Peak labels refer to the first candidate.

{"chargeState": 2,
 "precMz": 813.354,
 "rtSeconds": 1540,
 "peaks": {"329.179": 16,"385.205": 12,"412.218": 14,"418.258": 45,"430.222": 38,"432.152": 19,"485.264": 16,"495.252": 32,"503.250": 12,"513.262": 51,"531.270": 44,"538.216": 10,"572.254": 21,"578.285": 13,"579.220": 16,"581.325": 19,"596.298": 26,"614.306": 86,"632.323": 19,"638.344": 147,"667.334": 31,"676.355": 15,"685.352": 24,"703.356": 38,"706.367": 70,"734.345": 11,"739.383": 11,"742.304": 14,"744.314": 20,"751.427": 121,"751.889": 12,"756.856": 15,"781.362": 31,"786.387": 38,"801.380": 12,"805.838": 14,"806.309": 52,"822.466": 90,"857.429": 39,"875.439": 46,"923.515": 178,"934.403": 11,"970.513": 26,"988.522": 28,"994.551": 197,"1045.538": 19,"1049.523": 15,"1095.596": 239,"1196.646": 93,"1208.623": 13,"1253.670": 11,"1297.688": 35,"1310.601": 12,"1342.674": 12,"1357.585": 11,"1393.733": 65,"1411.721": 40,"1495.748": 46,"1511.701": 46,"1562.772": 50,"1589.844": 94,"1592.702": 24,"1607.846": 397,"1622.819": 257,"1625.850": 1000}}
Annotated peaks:
806.309: y6
781.362: p-CH4SO++
432.152: b4
579.220: b5
934.403: y7
Ranked matches:
* NMADFIKPEYM(+15.99)HN	90%
PTMs: oxidation on M11; Bond coverage: 4 of 12; Measured neutral mass: 1624.693 Da; Residues the ladder does not order: N1-D4, P8-N13
Likely also present: LTNTTTATALGYGITK, charge 2, m/z 813.44; its peaks: b3 329.179, y5 581.325, b6 632.323, y9 923.515, y10 994.551, y12 1196.646, b12 1208.623

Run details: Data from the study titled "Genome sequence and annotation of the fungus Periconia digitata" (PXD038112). Organism(s): Periconia digitata. Conditions of this sample: strain: Y3 (CNCM I-4278); material: mycelium. Enzymatic digestion was performed using trypsin. The mass spectrometer used for acquisition was timsTOF Pro.